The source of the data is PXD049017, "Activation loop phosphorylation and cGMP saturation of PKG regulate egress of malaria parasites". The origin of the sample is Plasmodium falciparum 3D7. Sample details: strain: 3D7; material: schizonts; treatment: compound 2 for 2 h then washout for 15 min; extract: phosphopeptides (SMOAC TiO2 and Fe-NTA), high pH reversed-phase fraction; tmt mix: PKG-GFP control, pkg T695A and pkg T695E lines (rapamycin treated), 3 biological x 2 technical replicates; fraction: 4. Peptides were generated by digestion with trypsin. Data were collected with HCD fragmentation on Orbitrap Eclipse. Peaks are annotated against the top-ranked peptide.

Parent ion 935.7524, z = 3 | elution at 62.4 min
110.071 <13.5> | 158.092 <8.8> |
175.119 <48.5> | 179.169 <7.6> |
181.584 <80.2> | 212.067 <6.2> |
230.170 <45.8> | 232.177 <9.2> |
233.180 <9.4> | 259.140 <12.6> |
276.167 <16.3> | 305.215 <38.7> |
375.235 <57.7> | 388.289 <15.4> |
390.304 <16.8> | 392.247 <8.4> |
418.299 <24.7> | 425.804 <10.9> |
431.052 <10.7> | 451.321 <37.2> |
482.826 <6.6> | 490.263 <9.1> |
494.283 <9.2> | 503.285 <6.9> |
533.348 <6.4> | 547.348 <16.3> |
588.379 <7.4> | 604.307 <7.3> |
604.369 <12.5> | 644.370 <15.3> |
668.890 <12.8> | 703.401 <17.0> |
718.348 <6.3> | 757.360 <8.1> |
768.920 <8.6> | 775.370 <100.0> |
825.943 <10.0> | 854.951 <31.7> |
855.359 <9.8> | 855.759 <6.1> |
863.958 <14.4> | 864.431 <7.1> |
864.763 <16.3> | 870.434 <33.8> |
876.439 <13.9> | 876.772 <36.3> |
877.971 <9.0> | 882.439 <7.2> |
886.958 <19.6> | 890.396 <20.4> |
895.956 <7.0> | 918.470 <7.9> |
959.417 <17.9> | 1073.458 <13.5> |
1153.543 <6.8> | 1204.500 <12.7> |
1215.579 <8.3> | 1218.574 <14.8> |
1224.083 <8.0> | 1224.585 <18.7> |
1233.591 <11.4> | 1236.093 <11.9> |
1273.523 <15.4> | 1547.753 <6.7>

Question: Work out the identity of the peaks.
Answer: 175.119 (y1+ +R); 276.167 (y2+ +T); 375.235 (y3+ +V); 490.263 (y4+ +D); 604.307 (y5+ +N); 718.348 (y6+ +N); 775.370 (y7+ +G); 890.396 (y8+ +D); 418.299 (b1+ +(tmtpro)-L); 425.804 (b2++ +K(tmtpro)); 482.826 (b3++ +N); 547.348 (b4++ +E); 604.369 (b5++ +N); 668.890 (b6++ +E); 158.092 (y1-NH3+); 259.140 (y2-NH3+); 757.360 (y7-H2O+); 959.417 (y9-H3PO4+); 1073.458 (y10-H3PO4+); 1204.500 (y11-H3PO4+); 703.401 (b7-H3PO4++); 768.920 (b8-H3PO4++); 825.943 (b9-H3PO4++); 390.304 (a1+); 305.215 (tag ion)

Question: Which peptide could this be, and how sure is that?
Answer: (tmtpro)-LK(tmtpro)NENES(ph)MNS(ph)DGNNDVTR
Chance of being right: 99%
Close rivals: none in contention

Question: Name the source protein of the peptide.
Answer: mRNA-decapping enzyme subunit 1, putative (PF3D7_1032100, Q8IJ85), residues 149 to 166.

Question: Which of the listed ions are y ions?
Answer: y1, y2, y3, y4, y5, y6, y7 and y8.

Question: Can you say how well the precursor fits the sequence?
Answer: Error in ppm: +0.7 (calculated m/z 935.7518).